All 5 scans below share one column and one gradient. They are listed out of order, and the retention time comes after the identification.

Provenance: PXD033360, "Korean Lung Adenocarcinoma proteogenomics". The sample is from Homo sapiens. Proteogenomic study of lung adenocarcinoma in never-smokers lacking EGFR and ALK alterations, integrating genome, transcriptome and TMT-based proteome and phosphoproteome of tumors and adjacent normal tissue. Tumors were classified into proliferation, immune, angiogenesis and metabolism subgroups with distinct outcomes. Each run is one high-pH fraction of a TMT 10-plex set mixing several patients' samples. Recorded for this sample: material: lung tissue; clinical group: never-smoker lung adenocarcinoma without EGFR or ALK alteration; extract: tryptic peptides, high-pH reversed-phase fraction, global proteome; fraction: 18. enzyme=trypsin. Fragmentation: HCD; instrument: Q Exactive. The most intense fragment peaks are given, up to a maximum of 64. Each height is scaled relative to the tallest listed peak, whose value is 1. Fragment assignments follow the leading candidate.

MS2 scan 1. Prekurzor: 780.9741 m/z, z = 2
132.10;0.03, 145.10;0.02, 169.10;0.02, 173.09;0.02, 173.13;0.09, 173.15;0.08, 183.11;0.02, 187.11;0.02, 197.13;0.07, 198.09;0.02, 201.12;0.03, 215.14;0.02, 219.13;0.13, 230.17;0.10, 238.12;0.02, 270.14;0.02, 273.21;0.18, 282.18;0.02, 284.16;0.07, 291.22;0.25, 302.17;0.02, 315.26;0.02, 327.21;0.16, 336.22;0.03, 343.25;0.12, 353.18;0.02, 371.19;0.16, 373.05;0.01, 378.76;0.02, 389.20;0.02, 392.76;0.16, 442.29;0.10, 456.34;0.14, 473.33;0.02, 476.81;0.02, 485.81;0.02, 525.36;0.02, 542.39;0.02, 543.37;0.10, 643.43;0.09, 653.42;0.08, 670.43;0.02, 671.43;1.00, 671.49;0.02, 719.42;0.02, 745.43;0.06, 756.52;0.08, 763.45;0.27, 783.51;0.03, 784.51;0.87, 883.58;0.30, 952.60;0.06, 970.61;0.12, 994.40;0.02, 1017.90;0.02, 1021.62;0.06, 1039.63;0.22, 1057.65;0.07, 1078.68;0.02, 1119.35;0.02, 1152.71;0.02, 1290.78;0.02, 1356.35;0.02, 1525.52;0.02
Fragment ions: 132.10 y1, 145.10 internal-TA-CO, 169.10 internal-VS-H2O, 173.09 internal-TA, 187.11 internal-VS, 197.13 internal-IT-H2O, 201.12 y2-H2O, 215.14 internal-IT, 219.13 y2, 230.17 intact tag, 284.16 internal-SIT-H2O, 302.17 internal-SIT, 315.26 a1, 343.25 b1, 389.20 internal-SSIT, 456.34 b2, 525.36 b3-H2O, 543.37 b3, 643.43 a4, 653.42 b4-H2O, 671.43 b4, 756.52 a5, 784.51 b5, 883.58 b6, 952.60 b7-H2O, 970.61 b7, 1039.63 b8-H2O, 1057.65 b8, 1152.71 b9-H2O
Likeliest peptide: [+229.1629]-LISQIVSSITASL - confident, 99%
tR = 182.6 min

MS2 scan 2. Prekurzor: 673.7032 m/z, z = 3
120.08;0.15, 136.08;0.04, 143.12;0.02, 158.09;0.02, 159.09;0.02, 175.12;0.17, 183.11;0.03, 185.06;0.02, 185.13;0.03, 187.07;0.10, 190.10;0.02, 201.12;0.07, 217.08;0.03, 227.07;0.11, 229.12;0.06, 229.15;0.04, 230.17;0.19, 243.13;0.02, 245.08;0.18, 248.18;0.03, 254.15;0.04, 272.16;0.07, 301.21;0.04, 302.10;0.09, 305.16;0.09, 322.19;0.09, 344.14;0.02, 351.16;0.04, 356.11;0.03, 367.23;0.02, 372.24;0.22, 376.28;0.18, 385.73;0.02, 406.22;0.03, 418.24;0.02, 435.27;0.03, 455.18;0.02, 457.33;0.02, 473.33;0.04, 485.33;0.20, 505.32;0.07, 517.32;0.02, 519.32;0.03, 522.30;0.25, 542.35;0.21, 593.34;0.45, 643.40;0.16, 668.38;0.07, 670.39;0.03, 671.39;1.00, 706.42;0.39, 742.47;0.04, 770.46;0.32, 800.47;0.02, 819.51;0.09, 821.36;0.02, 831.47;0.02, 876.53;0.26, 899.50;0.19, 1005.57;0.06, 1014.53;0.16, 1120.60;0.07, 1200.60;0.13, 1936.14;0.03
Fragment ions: 120.08 Imm-F, 158.09 y1-NH3, 175.12 y1, 183.11 internal-SL-H2O, 185.13 internal-AL, 187.07 internal-GE, 201.12 internal-SL, 217.08 internal-ED-CO, 227.07 internal-ED-H2O, 229.12 internal-EV, 230.17 intact tag, 245.08 internal-ED, 254.15 internal-LAS-H2O, 272.16 internal-LAS, 301.21 b1, 302.10 internal-DEG, 305.16 y2-NH3, 322.19 y2, 344.14 internal-VED, 372.24 b2, 418.24 y3-NH3, 435.27 y3, 457.33 a3, 485.33 b3, 522.30 y4, 542.35 b4, 593.34 y5, 643.40 a5, 671.39 b5, 706.42 y6, 742.47 a6, 770.46 b6, 819.51 y7, 876.53 y8, 899.50 b7, 1005.57 y9, 1014.53 b8, 1120.60 y10, 1200.60 b10
Likeliest peptide: [+229.1629]-AALGEVEDEGLLASLFR - confident, 99%
tR = 179.5 min

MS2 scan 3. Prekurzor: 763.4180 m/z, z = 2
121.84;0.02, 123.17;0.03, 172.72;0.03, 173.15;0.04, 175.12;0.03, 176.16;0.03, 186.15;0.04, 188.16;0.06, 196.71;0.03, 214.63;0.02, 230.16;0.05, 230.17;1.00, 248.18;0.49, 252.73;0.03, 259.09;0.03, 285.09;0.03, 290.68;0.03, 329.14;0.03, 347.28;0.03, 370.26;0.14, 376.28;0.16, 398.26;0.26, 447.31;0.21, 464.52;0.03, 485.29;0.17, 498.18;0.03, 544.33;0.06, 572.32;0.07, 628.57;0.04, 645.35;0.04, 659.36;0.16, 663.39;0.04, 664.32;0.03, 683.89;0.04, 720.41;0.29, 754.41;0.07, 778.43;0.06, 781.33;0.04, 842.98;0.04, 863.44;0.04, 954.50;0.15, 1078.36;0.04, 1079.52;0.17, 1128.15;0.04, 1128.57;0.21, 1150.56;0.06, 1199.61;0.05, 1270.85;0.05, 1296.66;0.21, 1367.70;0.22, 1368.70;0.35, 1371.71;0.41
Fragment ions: 230.17 intact tag, 370.26 a2, 376.28 y1, 398.26 b2, 447.31 y2, 485.29 b3, 544.33 a4, 572.32 b4, 659.36 b5, 663.39 y4, 720.41 y5, 754.41 precursor-H2O(2+), 863.44 b7, 954.50 y7, 1079.52 b9, 1128.57 y9, 1150.56 b10, 1199.61 y10
Likeliest peptide: [+229.1629]-PASSSFGSEAK[+229.1629] - confident, 99%
tR = 110.1 min

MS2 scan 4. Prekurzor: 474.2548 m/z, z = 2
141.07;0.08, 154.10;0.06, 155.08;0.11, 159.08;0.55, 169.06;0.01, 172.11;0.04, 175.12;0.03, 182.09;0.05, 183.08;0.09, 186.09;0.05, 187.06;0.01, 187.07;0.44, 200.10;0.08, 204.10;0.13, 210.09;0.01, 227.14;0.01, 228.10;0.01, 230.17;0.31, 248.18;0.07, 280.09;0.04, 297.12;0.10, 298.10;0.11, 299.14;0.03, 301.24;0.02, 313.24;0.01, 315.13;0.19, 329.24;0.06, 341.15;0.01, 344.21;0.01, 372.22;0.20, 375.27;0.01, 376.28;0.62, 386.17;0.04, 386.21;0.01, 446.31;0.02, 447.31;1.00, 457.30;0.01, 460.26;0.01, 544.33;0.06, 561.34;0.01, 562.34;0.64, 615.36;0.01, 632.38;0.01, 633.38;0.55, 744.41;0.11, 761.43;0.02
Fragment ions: 159.08 a2, 169.06 b2-H2O, 172.11 internal-AQ-CO, 187.07 b2, 200.10 internal-AQ, 230.17 intact tag, 297.12 b3-H2O, 298.10 b3-NH3, 315.13 b3, 372.22 y5-H2O(2+), 376.28 y1, 386.17 b4, 447.31 y2, 544.33 y3-H2O, 562.34 y3, 615.36 y4-H2O, 633.38 y4, 744.41 y5-NH3, 761.43 y5
Likeliest peptide: DAQADAK[+229.1629] - confident, 99%
tR = 66.1 min

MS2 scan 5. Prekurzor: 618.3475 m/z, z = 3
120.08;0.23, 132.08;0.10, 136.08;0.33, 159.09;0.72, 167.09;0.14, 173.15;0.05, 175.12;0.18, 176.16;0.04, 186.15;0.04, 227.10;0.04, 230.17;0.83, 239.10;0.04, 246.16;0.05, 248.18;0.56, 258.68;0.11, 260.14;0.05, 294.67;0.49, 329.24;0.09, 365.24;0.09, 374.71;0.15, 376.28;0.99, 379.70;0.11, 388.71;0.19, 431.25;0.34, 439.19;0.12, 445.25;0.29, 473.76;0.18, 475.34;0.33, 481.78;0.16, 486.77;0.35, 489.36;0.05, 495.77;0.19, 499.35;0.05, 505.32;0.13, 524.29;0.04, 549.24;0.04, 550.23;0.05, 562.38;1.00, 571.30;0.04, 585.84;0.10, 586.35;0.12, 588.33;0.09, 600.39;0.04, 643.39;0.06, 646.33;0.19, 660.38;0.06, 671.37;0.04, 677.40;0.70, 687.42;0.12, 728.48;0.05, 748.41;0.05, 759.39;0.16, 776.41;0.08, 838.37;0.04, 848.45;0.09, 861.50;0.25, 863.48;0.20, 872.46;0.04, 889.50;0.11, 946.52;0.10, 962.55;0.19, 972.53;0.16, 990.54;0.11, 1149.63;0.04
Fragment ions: 159.09 Imm-W, 230.17 intact tag, 294.67 b3(2+), 376.28 y1, 379.70 b5-H2O(2+), 388.71 b5(2+), 445.25 b6(2+), 473.76 y6-H2O(2+), 475.34 y2, 486.77 b7-H2O(2+), 495.77 b7(2+), 562.38 y3, 571.30 b3-NH3, 588.33 b3, 646.33 b9(2+), 671.37 b4-H2O, 677.40 y4, 748.41 a5, 759.39 b5-NH3, 776.41 b5, 861.50 a6, 863.48 y5, 872.46 b6-NH3, 889.50 b6, 946.52 y6-H2O, 962.55 a7, 972.53 b7-H2O, 990.54 b7
Likeliest peptide: [+229.1629]-RSDTSLTWN[+0.9840]SVK[+229.1629] - fairly confident, 90%
tR = 124.0 min